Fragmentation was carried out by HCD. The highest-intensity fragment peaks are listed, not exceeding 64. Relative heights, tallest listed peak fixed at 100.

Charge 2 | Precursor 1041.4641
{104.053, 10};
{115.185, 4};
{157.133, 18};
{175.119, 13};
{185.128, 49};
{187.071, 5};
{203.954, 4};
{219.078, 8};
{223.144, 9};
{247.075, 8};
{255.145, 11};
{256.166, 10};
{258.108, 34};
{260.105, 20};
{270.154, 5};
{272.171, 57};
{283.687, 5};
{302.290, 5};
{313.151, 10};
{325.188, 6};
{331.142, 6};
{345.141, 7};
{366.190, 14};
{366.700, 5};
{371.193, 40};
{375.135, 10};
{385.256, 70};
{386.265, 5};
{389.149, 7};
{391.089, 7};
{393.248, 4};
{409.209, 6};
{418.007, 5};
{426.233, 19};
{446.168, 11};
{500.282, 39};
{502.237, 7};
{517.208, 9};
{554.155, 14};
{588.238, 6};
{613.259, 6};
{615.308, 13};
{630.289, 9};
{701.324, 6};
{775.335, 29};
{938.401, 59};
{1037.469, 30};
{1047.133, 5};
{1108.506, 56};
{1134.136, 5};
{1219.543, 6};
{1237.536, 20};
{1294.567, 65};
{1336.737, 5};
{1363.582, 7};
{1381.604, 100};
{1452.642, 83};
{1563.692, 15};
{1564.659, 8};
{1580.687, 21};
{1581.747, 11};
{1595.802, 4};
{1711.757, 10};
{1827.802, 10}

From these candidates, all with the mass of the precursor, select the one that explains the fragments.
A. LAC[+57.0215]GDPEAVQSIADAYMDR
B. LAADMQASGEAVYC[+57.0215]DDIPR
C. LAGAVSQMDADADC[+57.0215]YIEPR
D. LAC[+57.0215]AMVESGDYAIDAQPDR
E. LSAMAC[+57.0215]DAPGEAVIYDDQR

Candidate B. Number of matched b and y ions: 3 for A, 20 for B, 3 for C, 5 for D and 2 for E.

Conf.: 99%
Identified fragments: y1+ +R = 175.12 | y2+ +P = 272.17 | y3+ +I = 385.26 | y4+ +D = 500.28 | y5+ +D = 615.31 | y6+ +C[+57.0215] = 775.34 | y7+ +Y = 938.40 | y8+ +V = 1037.47 | y9+ +A = 1108.51 | y10+ +E = 1237.54 | y11+ +G = 1294.57 | y12+ +S = 1381.60 | y13+ +A = 1452.64 | y14+ +Q = 1580.69 | b2+ +LA = 185.13 | b3+ +A = 256.17 | b4+ +D = 371.19 | b5+ +M = 502.24 | b6+ +Q = 630.29 | b7+ +A = 701.32 | y2-NH3+ = 255.15 | y10-H2O+ = 1219.54 | y12-H2O+ = 1363.58 | b6-NH3+ = 613.26 | a2+ = 157.13 | int AD = 187.07 | int DM-CO = 219.08 | int DM = 247.08 | int AAD = 258.11 | int MQ = 260.11 | int MQA = 331.14 | int ASGE = 345.14 | int DMQ = 375.14 | int AADM = 389.15 | int C[+57.0215]DD = 391.09 | int ADMQ = 446.17 | int YC[+57.0215]DD = 554.16 | imm. M = 104.05